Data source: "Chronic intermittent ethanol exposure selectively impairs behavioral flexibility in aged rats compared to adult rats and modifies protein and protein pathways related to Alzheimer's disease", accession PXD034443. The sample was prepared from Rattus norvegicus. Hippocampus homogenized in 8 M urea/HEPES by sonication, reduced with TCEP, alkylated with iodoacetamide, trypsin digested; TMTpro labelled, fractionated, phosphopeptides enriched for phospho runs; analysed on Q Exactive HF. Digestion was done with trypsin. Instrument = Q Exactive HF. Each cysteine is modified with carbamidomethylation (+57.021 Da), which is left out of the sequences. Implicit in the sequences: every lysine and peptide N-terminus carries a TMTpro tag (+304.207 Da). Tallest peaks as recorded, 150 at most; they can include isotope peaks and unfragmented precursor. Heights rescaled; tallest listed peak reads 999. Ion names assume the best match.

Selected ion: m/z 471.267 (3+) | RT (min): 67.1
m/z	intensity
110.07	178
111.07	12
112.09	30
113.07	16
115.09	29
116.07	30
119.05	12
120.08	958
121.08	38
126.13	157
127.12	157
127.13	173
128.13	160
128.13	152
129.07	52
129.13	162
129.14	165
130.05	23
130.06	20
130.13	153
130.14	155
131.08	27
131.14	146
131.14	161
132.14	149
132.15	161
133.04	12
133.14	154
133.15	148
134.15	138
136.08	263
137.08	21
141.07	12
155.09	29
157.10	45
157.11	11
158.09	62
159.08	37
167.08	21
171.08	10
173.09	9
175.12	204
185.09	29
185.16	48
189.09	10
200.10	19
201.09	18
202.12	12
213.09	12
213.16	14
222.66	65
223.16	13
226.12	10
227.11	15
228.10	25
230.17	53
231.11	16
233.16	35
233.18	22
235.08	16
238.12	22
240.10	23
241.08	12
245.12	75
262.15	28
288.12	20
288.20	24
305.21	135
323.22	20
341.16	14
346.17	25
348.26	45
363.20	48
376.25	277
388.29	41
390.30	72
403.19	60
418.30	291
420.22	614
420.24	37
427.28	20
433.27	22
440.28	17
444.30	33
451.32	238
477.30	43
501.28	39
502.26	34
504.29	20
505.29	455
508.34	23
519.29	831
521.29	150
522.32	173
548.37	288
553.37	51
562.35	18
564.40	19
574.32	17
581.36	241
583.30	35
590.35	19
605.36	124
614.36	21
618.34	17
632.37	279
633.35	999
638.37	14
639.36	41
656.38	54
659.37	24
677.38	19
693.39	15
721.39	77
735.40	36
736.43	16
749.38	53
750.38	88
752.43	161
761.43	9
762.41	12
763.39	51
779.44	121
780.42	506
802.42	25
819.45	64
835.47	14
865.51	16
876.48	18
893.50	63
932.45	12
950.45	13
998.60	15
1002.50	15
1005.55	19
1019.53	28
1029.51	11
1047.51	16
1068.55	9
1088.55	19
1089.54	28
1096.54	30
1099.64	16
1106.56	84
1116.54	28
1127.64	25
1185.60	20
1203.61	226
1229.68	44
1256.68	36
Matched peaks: y1 +R at 175.12, y2 +S at 262.15, y3 +T at 363.20, y4 +G at 420.22, y5 +V at 519.29, y6 +L at 632.37, y7 +F at 779.44, b1 +A at 376.25, b2 +E at 505.29, b3 +Q at 633.35, b4 +F at 780.42, b5 +L at 893.50, y1-H2O at 157.11, y1-NH3 at 158.09, y2-NH3 at 245.12, y3-NH3 at 346.17, y4-NH3 at 403.19, y5-H2O at 501.28, y5-NH3 at 502.26, y6-H2O at 614.36, y7-H2O at 761.43, b4-H2O at 762.41, b4-NH3 at 763.39, b5-NH3 at 876.48, a1 at 348.26, a2 at 477.30, a3 at 605.36, a4 at 752.43, a5 at 865.51, internal-GT-CO at 131.08, internal-GT-H2O at 141.07, internal-VG at 157.10, internal-GT at 159.08, internal-TS-H2O at 171.08, internal-LV-CO at 185.16, internal-TS at 189.09, internal-LV at 213.16, R-NH3 immonium at 112.09, F immonium at 120.08, intact tag at 305.21, tag reporter at 126.13, tag reporter at 127.12, tag reporter at 127.13, tag reporter at 128.13, tag reporter at 128.13, tag reporter at 129.13, tag reporter at 129.14, tag reporter at 130.13, tag reporter at 130.14, tag reporter at 131.14, tag reporter at 131.14, tag reporter at 132.14, tag reporter at 132.15, tag reporter at 133.14, tag reporter at 133.15, tag reporter at 134.15, F immonium isotope at 121.08
Leading candidate: AEQFLVGTSR, probability 99%
Formula: C56[13C]7H103N15[15N]2O19
Bond coverage: 9 of 9
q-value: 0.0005
Protein: Echinoderm microtubule-associated protein-like 4 (Eml4, A0A0G2K2Z0)
Organism: Rattus norvegicus
Observed mass: 1410.779 Da